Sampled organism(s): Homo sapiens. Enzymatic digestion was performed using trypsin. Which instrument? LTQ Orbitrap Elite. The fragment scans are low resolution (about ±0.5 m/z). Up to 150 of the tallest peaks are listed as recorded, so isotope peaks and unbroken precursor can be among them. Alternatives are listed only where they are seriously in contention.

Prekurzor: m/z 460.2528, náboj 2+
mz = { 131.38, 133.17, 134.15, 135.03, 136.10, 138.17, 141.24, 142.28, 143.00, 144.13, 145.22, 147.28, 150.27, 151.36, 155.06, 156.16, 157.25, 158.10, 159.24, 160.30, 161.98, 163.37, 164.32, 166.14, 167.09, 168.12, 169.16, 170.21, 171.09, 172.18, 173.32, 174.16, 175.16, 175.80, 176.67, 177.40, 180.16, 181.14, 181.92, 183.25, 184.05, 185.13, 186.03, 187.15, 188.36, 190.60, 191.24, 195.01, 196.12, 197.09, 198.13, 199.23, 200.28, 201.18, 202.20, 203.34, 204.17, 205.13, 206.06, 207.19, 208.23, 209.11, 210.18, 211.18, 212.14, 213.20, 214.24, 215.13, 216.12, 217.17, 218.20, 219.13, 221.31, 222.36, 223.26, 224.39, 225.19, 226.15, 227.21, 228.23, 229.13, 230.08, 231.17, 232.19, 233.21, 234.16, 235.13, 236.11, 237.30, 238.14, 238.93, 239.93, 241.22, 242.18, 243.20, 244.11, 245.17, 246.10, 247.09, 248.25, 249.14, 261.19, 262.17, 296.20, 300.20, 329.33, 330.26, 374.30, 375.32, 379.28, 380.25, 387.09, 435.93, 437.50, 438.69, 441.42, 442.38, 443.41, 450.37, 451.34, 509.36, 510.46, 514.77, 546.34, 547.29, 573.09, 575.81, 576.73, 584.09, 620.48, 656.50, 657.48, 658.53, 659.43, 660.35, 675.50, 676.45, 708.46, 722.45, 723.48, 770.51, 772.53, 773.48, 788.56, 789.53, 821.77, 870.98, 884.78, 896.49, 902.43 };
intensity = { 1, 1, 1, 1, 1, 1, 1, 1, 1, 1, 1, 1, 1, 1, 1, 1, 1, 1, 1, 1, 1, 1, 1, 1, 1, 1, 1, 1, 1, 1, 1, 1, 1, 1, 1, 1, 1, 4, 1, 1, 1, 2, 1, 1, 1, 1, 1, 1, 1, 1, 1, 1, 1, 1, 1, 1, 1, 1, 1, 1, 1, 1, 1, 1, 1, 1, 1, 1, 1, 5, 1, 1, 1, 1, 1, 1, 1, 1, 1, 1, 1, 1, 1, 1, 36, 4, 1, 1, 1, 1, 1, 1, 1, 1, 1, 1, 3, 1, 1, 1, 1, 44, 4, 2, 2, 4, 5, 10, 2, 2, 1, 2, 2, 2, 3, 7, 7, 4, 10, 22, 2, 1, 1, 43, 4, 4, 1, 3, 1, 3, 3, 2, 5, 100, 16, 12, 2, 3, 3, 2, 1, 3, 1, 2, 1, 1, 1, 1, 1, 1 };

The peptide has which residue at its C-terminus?
Arginine (R)

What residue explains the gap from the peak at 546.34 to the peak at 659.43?
The residue matching the gap of 113.09 is leucine or isoleucine (L/I), residue mass 113.08.

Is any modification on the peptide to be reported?
Yes, the following: a heavy SILAC label on R7.

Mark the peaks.
y1 +R(+6.02) (181.14) | y4 +SYD (546.34) | y5 +I (659.43) | y5^2+ (330.26) | y6 +L (772.53) | b2 +FL (261.19) | b3 +I (374.30) | a2 (233.21) | prec-18^2+ (451.34) | b3 13C (375.32) | y4 13C (547.29) | y5 13C (660.35) | y6 13C (773.48)

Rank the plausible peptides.
1) FLISYDR(+6.02), 0.98

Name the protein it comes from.
Phosphatidylinositol 5-phosphate 4-kinase type-2 gamma (PIP4K2C, Q8TBX8), residues 141 to 147.

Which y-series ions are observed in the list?
y1, y4, y5 and y6.

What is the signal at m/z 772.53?
The m/z 772.53 peak is y6, meaning the last 6 residues (LISYDR), charge 1+.